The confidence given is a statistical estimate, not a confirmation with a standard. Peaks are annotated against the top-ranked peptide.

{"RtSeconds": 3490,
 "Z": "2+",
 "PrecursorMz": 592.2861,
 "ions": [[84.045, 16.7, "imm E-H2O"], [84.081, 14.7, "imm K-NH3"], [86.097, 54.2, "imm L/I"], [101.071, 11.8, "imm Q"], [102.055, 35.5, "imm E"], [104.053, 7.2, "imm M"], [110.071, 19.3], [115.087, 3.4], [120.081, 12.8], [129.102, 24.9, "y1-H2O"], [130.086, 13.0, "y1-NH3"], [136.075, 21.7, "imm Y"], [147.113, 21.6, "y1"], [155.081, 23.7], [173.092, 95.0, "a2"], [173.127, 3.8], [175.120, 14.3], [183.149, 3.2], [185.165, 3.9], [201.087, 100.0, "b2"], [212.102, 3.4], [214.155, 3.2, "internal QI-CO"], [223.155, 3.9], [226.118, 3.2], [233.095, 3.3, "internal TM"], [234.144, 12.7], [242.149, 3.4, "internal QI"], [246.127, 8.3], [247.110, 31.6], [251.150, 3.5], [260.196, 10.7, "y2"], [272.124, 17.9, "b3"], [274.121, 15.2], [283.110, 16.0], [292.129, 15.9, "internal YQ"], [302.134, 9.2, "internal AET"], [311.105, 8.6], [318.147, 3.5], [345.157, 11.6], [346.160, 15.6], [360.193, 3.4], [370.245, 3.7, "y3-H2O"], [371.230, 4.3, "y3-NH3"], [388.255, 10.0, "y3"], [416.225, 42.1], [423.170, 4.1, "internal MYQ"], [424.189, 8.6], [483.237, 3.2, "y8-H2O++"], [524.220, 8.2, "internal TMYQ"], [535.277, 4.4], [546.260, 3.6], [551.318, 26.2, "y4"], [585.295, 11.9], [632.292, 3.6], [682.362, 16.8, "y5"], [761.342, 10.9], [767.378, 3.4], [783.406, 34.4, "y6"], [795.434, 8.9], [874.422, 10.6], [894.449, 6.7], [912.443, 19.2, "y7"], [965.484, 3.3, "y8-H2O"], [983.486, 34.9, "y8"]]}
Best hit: AEAETMYQIK - 0.99
Modifications: none | Calculated monoisotopic mass: 1182.5591 Da | Intensity explained: 66% | Backbone bonds with an ion: 8 of 9 | From protein: Keratin, type II cytoskeletal 8 (Krt8, P11679) | Species: Mus musculus | Residues the ladder does not order: A1-E2

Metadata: The sample comes from Mus musculus. The sample: strain: Pkd1 flox/flox; Pax8rtTA; TetOCre; material: primary kidney cell culture; extract: anti-Anks3 immunoprecipitate, 75 kDa gel band. Enzymatic digestion was performed using trypsin. Recorded on Q Exactive Plus.